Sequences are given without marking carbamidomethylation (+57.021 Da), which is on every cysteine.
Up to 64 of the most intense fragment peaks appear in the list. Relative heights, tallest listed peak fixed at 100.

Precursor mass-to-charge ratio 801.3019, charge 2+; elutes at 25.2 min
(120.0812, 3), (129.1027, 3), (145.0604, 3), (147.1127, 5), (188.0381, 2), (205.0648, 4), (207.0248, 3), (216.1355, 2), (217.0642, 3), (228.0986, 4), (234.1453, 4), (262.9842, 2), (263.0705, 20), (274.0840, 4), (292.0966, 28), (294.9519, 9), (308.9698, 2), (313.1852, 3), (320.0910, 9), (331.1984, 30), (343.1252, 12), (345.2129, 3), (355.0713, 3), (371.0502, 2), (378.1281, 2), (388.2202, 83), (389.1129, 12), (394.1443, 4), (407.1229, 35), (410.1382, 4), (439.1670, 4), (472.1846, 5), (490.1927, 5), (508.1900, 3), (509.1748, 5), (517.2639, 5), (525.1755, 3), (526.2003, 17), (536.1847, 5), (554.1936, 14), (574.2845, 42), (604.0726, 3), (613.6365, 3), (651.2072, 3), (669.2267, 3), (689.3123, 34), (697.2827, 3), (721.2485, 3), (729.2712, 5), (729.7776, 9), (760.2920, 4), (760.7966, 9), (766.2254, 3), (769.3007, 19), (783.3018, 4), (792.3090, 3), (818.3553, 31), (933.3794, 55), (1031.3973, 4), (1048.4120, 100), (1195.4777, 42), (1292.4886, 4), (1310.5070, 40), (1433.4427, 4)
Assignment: SGM[+15.9949]DFDDEDGEGPSK 99%
Modifications: oxidation on M3 | Formula: C63H92N16O31S | Monoisotopic mass: 1600.5835 Da | Precursor error: +3.6 ppm | Matched intensity: 87% | Protein: Aryl hydrocarbon receptor nuclear translocator 2 (ARNT2, Q9HBZ2) | Organism: Homo sapiens | Neutral mass: 1600.589 Da
Matched peaks:
120.0812  imm F
129.1027  y1-H2O
145.0604  b2
147.1127  y1
205.0648  internal-GM[+15.9949]
216.1355  y2-H2O
228.0986  b3-CH4SO
234.1453  y2
263.0705  internal-M[+15.9949]D
274.0840  b3-H2O
292.0966  b3
313.1852  y3-H2O
320.0910  internal-GM[+15.9949]D
331.1984  y3
343.1252  b4-CH4SO
378.1281  internal-DFD
388.2202  y4
389.1129  b4-H2O
407.1229  b4
410.1382  internal-M[+15.9949]DF
490.1927  b5-CH4SO
517.2639  y5
526.2003  a5
536.1847  b5-H2O
554.1936  b5
574.2845  y6
651.2072  b6-H2O
669.2267  b6
689.3123  y7
729.2712  y13++
769.3007  precursor-CH4SO++
818.3553  y8
933.3794  y9
1048.4120  y10
1195.4777  y11
1292.4886  y12-H2O
1310.5070  y12

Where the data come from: Organism of origin: Homo sapiens. Digestion of the proteins employed trypsin. Fragmentation = HCD.